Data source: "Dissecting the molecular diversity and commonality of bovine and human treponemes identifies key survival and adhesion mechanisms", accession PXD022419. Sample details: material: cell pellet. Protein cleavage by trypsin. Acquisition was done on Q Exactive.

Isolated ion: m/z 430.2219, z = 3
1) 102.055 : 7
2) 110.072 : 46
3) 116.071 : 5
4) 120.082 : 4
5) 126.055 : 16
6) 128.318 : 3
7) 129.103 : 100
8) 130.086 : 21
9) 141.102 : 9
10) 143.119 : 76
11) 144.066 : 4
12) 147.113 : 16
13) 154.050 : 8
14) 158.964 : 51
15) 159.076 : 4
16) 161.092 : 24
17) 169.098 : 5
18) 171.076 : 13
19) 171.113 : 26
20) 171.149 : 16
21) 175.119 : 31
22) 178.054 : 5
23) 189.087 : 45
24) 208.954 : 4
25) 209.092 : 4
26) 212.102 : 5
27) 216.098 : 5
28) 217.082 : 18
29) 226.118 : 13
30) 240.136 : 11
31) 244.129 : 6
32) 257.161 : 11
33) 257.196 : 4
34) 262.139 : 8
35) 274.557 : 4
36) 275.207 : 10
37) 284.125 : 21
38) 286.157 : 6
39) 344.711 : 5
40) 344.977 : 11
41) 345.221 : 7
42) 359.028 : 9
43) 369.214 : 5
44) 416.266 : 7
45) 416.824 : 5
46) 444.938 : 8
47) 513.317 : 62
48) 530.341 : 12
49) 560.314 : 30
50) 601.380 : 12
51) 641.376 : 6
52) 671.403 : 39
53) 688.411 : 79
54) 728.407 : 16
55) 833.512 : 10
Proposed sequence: SETDKSQPAAVR (confidence 0.99)
Precursor mass error: +1.5 ppm
Intensity explained: 22%
Backbone bonds with an ion: 7 of 11
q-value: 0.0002
Order not fixed by the main ion series: S1-E2, T3-K5, A10-V11
Ions assigned: 513.317 is y5, 189.087 is a2, 175.119 is y1, 217.082 is b2, 728.407 is y7, 240.136 is int PAA, 257.161 is y5^2, 345.221 is y3, 102.055 is immonium E, 416.266 is y4, 641.376 is y6